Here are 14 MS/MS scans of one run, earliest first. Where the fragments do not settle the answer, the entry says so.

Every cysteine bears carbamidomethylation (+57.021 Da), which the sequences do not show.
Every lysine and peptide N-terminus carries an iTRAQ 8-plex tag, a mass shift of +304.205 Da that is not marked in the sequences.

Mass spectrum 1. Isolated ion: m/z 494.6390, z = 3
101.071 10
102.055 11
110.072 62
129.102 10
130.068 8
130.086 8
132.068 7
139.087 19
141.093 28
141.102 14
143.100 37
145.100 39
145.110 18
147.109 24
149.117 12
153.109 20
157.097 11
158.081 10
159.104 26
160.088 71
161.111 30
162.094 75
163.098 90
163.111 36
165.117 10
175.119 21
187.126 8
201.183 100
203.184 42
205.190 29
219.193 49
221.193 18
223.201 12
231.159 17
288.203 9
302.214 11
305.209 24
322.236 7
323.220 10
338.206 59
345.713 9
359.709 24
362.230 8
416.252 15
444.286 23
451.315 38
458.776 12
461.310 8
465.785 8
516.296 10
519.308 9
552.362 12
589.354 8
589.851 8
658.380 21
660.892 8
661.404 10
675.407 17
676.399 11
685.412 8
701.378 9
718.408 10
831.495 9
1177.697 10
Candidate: no confident match

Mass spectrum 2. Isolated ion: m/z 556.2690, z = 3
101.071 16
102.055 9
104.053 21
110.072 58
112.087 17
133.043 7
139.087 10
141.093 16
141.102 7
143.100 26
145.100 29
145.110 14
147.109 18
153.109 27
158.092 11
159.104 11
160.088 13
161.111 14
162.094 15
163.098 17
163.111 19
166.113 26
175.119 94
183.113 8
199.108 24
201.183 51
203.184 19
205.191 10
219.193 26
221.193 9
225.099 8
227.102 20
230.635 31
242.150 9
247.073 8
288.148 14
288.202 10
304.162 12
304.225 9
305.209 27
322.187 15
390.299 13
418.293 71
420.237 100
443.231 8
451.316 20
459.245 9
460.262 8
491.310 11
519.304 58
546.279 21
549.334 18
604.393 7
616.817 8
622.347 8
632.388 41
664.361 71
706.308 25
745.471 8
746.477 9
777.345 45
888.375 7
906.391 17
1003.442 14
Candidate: LMDPQ[Deamidated]ACSHFR (99%)
Mods: deamidation on Q5
Calculated mass: 1665.7910 Da
Matched intensity: 38%
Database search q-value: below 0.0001
Explained peaks:
104.053,imm M
110.072,imm H
112.087,imm R-17
133.043,imm C(cam)
158.092,y1-17
175.119,y1
322.187,y2
390.299,a1
418.293,b1
459.245,y3
546.279,y4
549.334,b2
664.361,b3
706.308,y5
777.345,y6
888.375,y7-18
906.391,y7
1003.442,y8

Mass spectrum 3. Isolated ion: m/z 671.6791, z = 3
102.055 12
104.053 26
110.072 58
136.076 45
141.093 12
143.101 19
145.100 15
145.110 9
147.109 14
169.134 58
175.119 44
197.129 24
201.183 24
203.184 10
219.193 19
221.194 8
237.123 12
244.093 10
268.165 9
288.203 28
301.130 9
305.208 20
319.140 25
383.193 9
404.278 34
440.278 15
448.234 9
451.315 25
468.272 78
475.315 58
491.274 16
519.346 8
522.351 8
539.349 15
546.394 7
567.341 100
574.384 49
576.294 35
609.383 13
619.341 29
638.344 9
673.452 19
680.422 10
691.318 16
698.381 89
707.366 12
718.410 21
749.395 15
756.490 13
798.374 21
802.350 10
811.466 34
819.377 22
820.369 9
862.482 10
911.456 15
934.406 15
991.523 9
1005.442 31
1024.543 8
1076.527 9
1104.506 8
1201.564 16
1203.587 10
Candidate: YVMLPVADQDQCIR isolated at M+1 (99%)
Mods: only the fixed ones
Calculated mass: 2011.0174 Da
Matched intensity: 52%
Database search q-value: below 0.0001
Explained peaks:
104.053,imm M
136.076,imm Y
169.134,int(PV-28)
175.119,y1
197.129,int(PV)
244.093,int(DQ)
268.165,int(PVA)
288.203,y2
383.193,int(PVAD)
440.278,a1
448.234,y3
468.272,b1
539.349,a2
567.341,b2
576.294,y4
691.318,y5
698.381,b3
802.350,y6-17
811.466,b4
819.377,y6
934.406,y7
1005.442,y8
1104.506,y9
1201.564,y10

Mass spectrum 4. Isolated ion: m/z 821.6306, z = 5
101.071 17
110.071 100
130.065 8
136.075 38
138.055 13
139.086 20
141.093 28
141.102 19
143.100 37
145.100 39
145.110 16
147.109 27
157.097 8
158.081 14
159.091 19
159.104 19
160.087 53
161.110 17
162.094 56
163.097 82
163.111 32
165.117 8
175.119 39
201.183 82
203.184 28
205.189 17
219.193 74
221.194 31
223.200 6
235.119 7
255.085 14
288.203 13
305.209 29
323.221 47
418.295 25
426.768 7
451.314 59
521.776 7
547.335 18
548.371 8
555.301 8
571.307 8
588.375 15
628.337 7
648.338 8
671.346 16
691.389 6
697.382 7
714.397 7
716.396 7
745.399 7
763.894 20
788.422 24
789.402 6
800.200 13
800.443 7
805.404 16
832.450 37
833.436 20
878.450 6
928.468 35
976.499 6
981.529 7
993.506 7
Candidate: IEPSSSHVAEGQTLDLNCVVPGQAHAQVTWHK (90%)
Mods: only the fixed ones
Calculated mass: 4103.1108 Da
Matched intensity: 30%
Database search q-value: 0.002
Explained peaks:
101.071,imm Q
110.071,imm H
159.091,imm W
305.209,tag ion
418.295,b1
451.314,y1
521.776,b7(2+)
547.335,b2
555.301,y12(3+)
571.307,b8(2+)
588.375,y2
671.346,b10(2+)
691.389,y9(2+)
763.894,b12(2+)
800.443,b5-18
805.404,b13-18(2+)
832.450,y12(2+)
928.468,b15(2+)
976.499,b16-17(2+)

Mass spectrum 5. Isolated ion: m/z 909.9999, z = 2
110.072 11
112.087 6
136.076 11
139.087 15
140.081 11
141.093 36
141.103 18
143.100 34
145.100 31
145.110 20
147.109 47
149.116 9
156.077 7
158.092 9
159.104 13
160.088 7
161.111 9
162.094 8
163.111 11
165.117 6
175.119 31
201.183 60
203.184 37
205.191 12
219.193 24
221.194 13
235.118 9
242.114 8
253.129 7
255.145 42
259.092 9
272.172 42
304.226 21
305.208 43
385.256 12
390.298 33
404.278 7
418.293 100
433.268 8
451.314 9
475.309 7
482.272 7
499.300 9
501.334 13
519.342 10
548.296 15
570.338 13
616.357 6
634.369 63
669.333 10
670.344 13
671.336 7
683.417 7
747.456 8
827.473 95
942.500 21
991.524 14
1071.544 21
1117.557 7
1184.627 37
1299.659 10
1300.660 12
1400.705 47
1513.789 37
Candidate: ITDIEN[Deamidated]GSLANIPR isolated at M+1 (90%)
Mods: deamidation on N6
Calculated mass: 1816.9837 Da
Matched intensity: 50%
Explained peaks:
112.087,imm R-17
158.092,y1-17
175.119,y1
255.145,y2-17
272.172,y2
385.256,y3
390.298,a1
418.293,b1
482.272,y4-17
499.300,y4
501.334,b2-18
519.342,b2
570.338,y5
616.357,b3-18
634.369,b3
683.417,y6
747.456,b4
827.473,y8
942.500,y9
991.524,b6
1071.544,y10
1184.627,y11
1299.659,y12
1300.660,y12 isotope
1400.705,y13

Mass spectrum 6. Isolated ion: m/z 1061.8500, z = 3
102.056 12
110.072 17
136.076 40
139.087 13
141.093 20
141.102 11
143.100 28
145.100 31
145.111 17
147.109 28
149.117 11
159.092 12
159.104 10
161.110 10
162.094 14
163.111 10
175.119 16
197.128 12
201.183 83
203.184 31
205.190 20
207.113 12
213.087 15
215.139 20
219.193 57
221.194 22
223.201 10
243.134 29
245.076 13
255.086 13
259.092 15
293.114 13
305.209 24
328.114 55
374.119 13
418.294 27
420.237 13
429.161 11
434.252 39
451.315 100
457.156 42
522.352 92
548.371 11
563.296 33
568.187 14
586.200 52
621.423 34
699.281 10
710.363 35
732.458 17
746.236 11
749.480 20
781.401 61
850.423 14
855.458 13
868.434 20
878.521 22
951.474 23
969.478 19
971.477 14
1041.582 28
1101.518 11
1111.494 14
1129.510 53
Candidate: EEFASTCPDDEEIELAYEQVAK isolated at M+2 (99%)
Mods: only the fixed ones
Calculated mass: 3180.5270 Da
Matched intensity: 61%
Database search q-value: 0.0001
Explained peaks:
102.056,imm E
136.076,imm Y
213.087,int(PD)
215.139,int(EI-28)
243.134,int(EI)
245.076,int(DE)
259.092,int(EE)
293.114,int(YE)
305.209,tag ion
328.114,int(PDD)
374.119,int(DEE)
434.252,b1
451.315,y1
457.156,int(PDDE)
522.352,y2
563.296,b2
586.200,int(PDDEE)
621.423,y3
699.281,int(PDDEEI)
710.363,b3
732.458,y4-17
749.480,y4
781.401,b4
850.423,b5-18
868.434,b5
878.521,y5
951.474,b6-18
969.478,b6
1041.582,y6
1101.518,a7
1111.494,b7-18
1129.510,b7

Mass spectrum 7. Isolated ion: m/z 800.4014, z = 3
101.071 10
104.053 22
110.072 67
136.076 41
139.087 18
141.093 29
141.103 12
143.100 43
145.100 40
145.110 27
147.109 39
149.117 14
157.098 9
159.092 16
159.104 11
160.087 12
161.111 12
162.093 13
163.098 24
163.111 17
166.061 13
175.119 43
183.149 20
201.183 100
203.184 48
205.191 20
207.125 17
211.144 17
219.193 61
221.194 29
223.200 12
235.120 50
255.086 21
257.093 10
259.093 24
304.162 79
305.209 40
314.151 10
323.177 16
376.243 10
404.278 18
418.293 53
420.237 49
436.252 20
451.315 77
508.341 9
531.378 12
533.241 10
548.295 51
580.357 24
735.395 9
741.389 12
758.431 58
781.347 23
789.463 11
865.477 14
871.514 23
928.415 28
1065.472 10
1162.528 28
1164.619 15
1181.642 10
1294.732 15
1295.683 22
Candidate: N[Deamidated]GAPIIMSFPHFYQADER isolated at M+1 (65%)
Explained peaks:
101.071,imm Q
104.053,imm M
110.072,imm H
136.076,imm Y
175.119,y1
304.162,y2
420.237,b1
533.241,y8(2+)
548.295,b3
758.431,b5
781.347,y6
871.514,b6
928.415,y7
1065.472,y8
1162.528,y9

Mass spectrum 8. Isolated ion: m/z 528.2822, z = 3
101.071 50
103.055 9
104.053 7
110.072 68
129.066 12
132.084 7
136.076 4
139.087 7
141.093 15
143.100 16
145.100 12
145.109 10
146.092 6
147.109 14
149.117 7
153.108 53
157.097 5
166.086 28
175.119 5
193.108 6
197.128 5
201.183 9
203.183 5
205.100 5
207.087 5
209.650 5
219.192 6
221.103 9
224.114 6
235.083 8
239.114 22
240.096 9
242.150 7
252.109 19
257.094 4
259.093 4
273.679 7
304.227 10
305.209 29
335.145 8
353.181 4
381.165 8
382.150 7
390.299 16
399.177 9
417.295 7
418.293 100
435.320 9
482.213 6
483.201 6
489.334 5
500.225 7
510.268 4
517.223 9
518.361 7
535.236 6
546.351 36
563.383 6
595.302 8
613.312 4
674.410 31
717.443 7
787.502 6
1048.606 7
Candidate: LQQLFNHTMF (99%)
Mods: only the fixed ones
Calculated mass: 1581.8280 Da
Matched intensity: 50%
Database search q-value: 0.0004
Cleavage: one end was not made by the enzyme
Explained peaks:
101.071,imm Q
104.053,imm M
110.072,imm H
166.086,y1
305.209,tag ion
390.299,a1
399.177,int(FNH)
418.293,b1
500.225,int(FNHT)
517.223,y4-18
518.361,a2
535.236,y4
546.351,b2
674.410,b3
787.502,b4
1048.606,b6

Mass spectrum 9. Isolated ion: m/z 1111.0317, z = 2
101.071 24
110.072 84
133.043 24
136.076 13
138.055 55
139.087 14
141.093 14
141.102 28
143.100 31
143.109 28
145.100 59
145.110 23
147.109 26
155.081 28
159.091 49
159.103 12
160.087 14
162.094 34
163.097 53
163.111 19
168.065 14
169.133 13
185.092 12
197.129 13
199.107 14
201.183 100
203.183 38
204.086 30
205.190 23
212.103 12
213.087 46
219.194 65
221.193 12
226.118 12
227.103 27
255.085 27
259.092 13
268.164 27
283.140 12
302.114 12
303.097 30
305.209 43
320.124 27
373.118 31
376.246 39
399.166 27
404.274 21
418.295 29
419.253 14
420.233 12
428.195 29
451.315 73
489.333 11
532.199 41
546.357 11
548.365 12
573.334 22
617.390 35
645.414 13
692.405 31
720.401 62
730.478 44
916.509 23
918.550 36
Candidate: ALGALVDSCAPGLCPDWD (65%)
Explained peaks:
133.043,imm C(cam)
159.091,imm W
302.114,y2-18
305.209,tag ion
320.124,y2
376.246,b1
489.333,b2
532.199,y4
546.357,b3
617.390,b4
730.478,b5

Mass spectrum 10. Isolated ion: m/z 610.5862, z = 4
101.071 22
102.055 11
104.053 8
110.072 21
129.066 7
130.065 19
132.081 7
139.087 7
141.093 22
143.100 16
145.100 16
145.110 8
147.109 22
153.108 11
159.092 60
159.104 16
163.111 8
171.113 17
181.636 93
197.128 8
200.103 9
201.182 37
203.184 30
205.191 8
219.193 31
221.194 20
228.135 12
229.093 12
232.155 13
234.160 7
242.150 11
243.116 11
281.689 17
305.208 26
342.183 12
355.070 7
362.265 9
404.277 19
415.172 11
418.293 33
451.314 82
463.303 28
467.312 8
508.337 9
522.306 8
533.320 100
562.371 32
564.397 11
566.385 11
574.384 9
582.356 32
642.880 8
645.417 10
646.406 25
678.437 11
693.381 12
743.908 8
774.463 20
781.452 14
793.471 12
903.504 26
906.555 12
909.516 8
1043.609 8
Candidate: LDLQEINNWVQAQMK isolated at M+1 (80%); else LDLQEIN[Deamidated]NWVQAQMK (10%); else LDLQEINN[Deamidated]WVQAQMK (10%)
A deamidated peptide is hard to tell from a heavier isotope of the unmodified one.
Explained peaks (first sequence):
101.071,imm Q
102.055,imm E
104.053,imm M
159.092,imm W
305.208,tag ion
415.172,int(NNW)
418.293,b1
451.314,y1
533.320,b2
582.356,y2
646.406,b3
693.381,y3-17
774.463,b4
781.452,y4
903.504,b5
909.516,y5

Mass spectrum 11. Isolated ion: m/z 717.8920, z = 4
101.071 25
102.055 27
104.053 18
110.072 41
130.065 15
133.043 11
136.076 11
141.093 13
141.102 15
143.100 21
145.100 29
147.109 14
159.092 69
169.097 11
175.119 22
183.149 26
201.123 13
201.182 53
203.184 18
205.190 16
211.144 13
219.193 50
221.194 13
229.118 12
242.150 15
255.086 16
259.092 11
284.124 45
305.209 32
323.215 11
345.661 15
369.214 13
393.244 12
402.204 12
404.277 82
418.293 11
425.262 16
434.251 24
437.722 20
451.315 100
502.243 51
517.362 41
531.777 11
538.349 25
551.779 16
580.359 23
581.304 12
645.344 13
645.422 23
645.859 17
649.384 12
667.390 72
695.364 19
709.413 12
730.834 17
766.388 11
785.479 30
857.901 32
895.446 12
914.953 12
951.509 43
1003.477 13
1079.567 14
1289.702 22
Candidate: VLQASVLDDWFPLQGGQGQVHLR isolated at M+1 (90%)
Mods: only the fixed ones
Calculated mass: 2866.5397 Da
Matched intensity: 32%
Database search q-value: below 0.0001
Explained peaks:
101.071,imm Q
110.072,imm H
159.092,imm W
175.119,y1
305.209,tag ion
404.277,b1
425.262,y3
517.362,b2
531.777,y10-17(2+)
581.304,int(PLQGGQ)
645.422,b3
709.413,y6
785.479,b5-18
951.509,y9
1079.567,y10
1289.702,y12

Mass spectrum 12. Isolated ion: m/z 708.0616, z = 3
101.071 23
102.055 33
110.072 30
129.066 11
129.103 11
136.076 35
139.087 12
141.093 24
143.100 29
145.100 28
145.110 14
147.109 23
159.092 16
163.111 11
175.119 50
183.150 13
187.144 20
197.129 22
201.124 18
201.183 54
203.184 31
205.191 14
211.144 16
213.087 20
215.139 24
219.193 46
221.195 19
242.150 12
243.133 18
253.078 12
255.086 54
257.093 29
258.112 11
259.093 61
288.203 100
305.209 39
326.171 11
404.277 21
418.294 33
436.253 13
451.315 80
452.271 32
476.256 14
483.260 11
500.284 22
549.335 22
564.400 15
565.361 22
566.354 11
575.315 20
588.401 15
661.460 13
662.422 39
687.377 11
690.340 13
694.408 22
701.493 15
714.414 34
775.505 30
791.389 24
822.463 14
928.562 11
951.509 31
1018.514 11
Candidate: MLLLLTDGAVTDVEATR (90%)
Mods: only the fixed ones
Calculated mass: 2121.1658 Da
Matched intensity: 16%
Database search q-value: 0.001
Cleavage: one end was not made by the enzyme
Explained peaks:
102.055,imm E
175.119,y1
436.253,b1
549.335,b2
575.315,y5
662.422,b3
690.340,y6
775.505,b4
791.389,y7
1018.514,y10

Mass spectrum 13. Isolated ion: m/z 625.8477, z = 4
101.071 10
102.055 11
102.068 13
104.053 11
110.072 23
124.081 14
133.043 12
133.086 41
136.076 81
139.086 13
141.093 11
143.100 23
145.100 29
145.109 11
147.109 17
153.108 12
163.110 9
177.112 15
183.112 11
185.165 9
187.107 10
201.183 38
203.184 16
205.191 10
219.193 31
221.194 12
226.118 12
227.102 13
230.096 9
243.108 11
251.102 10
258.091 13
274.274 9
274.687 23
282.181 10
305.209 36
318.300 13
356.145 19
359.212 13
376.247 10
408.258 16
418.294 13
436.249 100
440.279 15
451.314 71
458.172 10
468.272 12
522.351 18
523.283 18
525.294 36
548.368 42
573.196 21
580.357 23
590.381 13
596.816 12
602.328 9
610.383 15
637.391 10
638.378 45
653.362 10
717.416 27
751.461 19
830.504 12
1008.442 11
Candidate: YGLIPEEFFQFLYPK isolated at M+1 (75%)
Explained peaks:
101.071,imm Q
102.055,imm E
136.076,imm Y
274.687,y2(2+)
305.209,tag ion
356.145,int(PEE)
440.279,a1
451.314,y1
468.272,b1
525.294,b2
548.368,y2
610.383,a3
638.378,b3
751.461,b4
830.504,b5-18

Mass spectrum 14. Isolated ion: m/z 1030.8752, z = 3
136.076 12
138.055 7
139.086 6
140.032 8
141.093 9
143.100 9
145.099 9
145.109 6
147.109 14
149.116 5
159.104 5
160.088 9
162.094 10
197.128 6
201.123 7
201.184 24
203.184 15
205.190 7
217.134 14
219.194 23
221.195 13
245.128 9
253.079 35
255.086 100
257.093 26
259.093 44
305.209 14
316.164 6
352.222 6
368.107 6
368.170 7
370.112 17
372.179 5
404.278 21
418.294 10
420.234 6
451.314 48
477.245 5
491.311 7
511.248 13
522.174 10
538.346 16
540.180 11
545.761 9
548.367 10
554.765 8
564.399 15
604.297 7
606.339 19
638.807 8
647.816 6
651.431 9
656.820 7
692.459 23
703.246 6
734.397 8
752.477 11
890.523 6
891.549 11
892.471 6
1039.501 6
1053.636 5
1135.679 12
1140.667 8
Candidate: VSN[Deamidated]GAGTM[Oxidation]SVSLVADENPFAQGALK isolated at M+2 (85%)
Mods: deamidation on N3 and oxidation on M8
Calculated mass: 3087.6008 Da
Matched intensity: 22%
Explained peaks:
316.164,int(PFA)
404.278,b1
451.314,y1
491.311,b2
564.399,y2
606.339,b3
692.459,y4
734.397,b5
891.549,y6
892.471,b7
1039.501,b8
1135.679,y8

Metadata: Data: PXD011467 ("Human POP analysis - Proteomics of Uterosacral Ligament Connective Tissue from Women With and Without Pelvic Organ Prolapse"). The sample was taken from Homo sapiens. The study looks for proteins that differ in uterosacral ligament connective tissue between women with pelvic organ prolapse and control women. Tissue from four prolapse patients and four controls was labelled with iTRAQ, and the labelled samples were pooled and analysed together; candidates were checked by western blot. Sample conditions: material: uterosacral ligament connective tissue. Digestion protease: trypsin. The instrument was Q Exactive.